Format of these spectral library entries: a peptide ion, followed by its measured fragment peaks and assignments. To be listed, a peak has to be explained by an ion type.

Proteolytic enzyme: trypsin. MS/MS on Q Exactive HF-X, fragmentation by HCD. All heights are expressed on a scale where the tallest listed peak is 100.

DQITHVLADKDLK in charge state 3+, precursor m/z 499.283
110.073/30 [immonium H]
129.104/55 [y1-H2O]
130.088/28 [y1-NH3]
147.115/50 [y1]
226.085/17 [b2-H2O]
227.069/36 [b2-NH3]
242.190/13 [y2-H2O]
244.096/82 [b2]
260.200/100 [y2]
338.188/14 [internal-THV]
352.201/18 [internal-ITH]
375.229/13 [y3]
451.274/22 [y8(2+)]
503.326/22 [y4]
519.807/40 [y9(2+)]
552.793/11 [b10-NH3(2+)]
570.333/41 [y10(2+)]
618.357/20 [y5]
626.876/54 [y11(2+)]
682.394/18 [y12-NH3(2+)]
689.391/34 [y6]
802.477/46 [y7]
901.547/33 [y8]
Probability correct: 99%

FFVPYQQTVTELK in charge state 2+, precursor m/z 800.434
101.072/2 [immonium Q]
102.056/2 [immonium E]
120.082/22 [immonium F]
129.104/4 [y1-H2O]
130.088/3 [y1-NH3]
136.077/2 [immonium Y]
147.115/8 [y1]
197.130/2 [internal-VP]
233.131/14 [internal-PY-CO]
260.200/8 [y2]
261.126/9 [internal-PY]
267.152/68 [a2]
295.148/100 [b2]
389.188/9 [internal-PYQ]
389.244/2 [y3]
394.217/5 [b3]
464.766/2 [y8-H2O(2+)]
490.294/6 [y4]
517.249/6 [internal-PYQQ]
555.300/2 [y9(2+)]
589.367/3 [y5]
594.822/2 [y10-H2O(2+)]
595.316/4 [y10-NH3(2+)]
603.828/48 [y10(2+)]
618.297/2 [internal-PYQQT]
653.365/11 [y11(2+)]
690.415/7 [y6]
717.362/4 [internal-PYQQTV]
818.471/10 [y7]
946.531/14 [y8]
1109.595/9 [y9]
1188.642/2 [y10-H2O]
1189.631/2 [y10-NH3]
1206.651/68 [y10]
1305.720/5 [y11]
Probability correct: 99%

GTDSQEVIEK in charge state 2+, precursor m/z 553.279
101.073/7 [immonium Q]
129.104/19 [y1-H2O]
130.088/24 [y1-NH3]
131.083/76 [a2]
141.068/63 [b2-H2O]
147.115/52 [y1]
159.078/64 [b2]
175.073/12 [internal-DS-CO]
189.090/5 [internal-TD-CO]
199.074/9 [internal-TD-H2O]
203.069/14 [internal-DS]
216.100/12 [internal-SQ]
217.085/10 [internal-TD]
229.120/4 [internal-EV]
243.138/6 [internal-IE]
256.096/42 [b3-H2O]
258.113/5 [internal-QE]
258.148/35 [y2-H2O]
274.108/11 [b3]
276.159/52 [y2]
313.117/5 [internal-DSQ-H2O]
331.129/6 [internal-DSQ]
343.128/9 [b4-H2O]
345.145/10 [internal-SQE]
357.182/6 [internal-QEV]
361.137/11 [b4]
364.207/6 [y6-H2O(2+)]
389.244/62 [y3]
408.215/4 [y7-NH3(2+)]
460.173/22 [internal-DSQE]
465.238/7 [y8-H2O(2+)]
471.186/6 [b5-H2O]
488.314/34 [y4]
515.763/6 [y9-H2O(2+)]
544.274/25 [prec-H2O(2+)]
599.343/7 [y5-H2O]
600.234/6 [b6-H2O]
617.359/53 [y5]
618.243/4 [b6]
699.300/7 [b7-H2O]
727.406/7 [y6-H2O]
728.390/18 [y6-NH3]
745.418/34 [y6]
812.386/5 [b8-H2O]
832.452/72 [y7]
929.462/14 [y8-H2O]
947.479/100 [y8]
Probability correct: 99%